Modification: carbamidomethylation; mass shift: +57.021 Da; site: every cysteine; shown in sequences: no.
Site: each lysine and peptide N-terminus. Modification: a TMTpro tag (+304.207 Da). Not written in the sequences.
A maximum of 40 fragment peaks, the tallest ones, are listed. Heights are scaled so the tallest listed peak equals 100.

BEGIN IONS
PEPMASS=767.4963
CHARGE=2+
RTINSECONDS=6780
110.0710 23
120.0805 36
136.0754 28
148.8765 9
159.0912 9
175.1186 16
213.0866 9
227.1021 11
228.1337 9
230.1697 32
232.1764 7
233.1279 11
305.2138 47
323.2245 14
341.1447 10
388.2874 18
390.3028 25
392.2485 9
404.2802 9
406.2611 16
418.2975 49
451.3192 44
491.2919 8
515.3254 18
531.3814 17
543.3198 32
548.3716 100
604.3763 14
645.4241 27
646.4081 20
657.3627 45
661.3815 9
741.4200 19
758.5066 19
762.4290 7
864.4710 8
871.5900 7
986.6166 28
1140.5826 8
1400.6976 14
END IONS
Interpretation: LLNILDPK (confidence 99%)
Chemical formula: C59[13C]14H126N12[15N]4O18
Theoretical neutral mass: 1532.9787 Da
Error: -0.4 ppm
Share of listed intensity explained: 43%
Backbone bonds with an ion: 7 of 7
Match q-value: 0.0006
Residues the ladder does not order: none
Peak annotations: y2 at 548.3716, b1 at 418.2975, cleaved tag at 305.2138, y1 at 451.3192, b6 at 986.6166, b3 at 645.4241, a1 at 390.3028, b4 at 758.5066, b2 at 531.3814, b5 at 871.5900

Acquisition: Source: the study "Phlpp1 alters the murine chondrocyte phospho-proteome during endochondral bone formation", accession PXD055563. Taxon: Mus musculus. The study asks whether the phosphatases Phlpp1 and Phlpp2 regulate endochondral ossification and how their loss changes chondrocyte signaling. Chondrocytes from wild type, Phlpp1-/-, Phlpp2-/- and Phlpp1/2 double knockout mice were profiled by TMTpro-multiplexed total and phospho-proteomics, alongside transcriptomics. Experimental condition: material: chondrocytes; extract: total protein (unenriched); fraction: 11. Protease used: trypsin. Measurements were performed with Orbitrap Fusion Lumos as the instrument.